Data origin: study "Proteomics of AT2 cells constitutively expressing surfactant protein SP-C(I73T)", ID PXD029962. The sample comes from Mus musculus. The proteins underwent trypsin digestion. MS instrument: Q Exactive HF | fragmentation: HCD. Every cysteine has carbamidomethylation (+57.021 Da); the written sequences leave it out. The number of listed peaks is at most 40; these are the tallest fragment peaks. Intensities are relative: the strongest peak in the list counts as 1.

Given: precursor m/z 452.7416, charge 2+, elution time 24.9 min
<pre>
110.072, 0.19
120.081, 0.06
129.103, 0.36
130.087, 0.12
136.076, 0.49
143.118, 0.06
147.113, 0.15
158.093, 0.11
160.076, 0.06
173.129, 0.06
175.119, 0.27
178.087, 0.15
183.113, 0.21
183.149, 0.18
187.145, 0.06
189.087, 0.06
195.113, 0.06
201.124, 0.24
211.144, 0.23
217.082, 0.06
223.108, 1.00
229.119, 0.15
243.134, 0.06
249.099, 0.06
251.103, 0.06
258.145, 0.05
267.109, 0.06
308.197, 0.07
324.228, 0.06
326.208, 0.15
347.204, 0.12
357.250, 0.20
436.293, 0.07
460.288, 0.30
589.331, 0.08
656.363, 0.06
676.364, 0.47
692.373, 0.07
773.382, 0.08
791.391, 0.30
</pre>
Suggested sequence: LDSELTAR
P(correct): 0.99
Modified residues: none | Formula: C37H65N11O15 | Calculated mass: 903.4662 Da | Precursor mass error: +2.7 ppm | Matched intensity: 32% | Bond coverage: 6 of 7 | Source protein: Protein diaphanous homolog 1 (Diaph1, O08808) | Organism: Mus musculus | Stretches of unproven order: T6-A7
Annotated peaks:
<pre>
110.072, 0.19 none
120.081, 0.06 none
129.103, 0.36 none
130.087, 0.12 none
136.076, 0.49 none
143.118, 0.06 none
147.113, 0.15 none
158.093, 0.11 y1-17
160.076, 0.06 none
173.129, 0.06 none
175.119, 0.27 y1
178.087, 0.15 none
183.113, 0.21 none
183.149, 0.18 none
187.145, 0.06 none
189.087, 0.06 none
195.113, 0.06 none
201.124, 0.24 a2
211.144, 0.23 none
217.082, 0.06 none
223.108, 1.00 none
229.119, 0.15 b2
243.134, 0.06 none
249.099, 0.06 none
251.103, 0.06 none
258.145, 0.05 none
267.109, 0.06 none
308.197, 0.07 none
324.228, 0.06 none
326.208, 0.15 none
347.204, 0.12 y3
357.250, 0.20 none
436.293, 0.07 none
460.288, 0.30 y4
589.331, 0.08 y5
656.363, 0.06 none
676.364, 0.47 y6
692.373, 0.07 none
773.382, 0.08 y7-18
791.391, 0.30 y7
</pre>